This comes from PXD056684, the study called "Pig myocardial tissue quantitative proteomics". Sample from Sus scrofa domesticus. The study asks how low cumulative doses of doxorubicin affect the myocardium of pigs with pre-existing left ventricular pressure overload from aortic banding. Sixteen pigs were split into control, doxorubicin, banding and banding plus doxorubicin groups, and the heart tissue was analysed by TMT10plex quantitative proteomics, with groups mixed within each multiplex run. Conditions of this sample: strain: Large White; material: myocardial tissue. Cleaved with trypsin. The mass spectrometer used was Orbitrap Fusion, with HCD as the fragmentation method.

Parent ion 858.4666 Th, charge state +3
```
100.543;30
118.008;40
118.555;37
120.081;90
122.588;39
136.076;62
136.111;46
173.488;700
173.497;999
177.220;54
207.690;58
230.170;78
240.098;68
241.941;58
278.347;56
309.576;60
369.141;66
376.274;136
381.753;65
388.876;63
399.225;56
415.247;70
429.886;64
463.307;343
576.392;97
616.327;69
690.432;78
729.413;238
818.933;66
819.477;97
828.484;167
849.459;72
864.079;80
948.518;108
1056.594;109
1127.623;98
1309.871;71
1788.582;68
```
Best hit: (tmt)-TPMGIVLDALEQQEENISK(tmt) (99%)
Explained intensity: 35%; Measured neutral mass: 2572.378 Da
Ion assignments: 463.31 -> y2, 729.41 -> b5, 828.48 -> b6, 376.27 -> y1, 1056.59 -> b8, 948.52 -> y6, 1127.62 -> b9, 576.39 -> y3, 819.48 -> y5, 230.17 -> whole tag, 690.43 -> y4, 616.33 -> b4, 399.23 -> int(VLDA)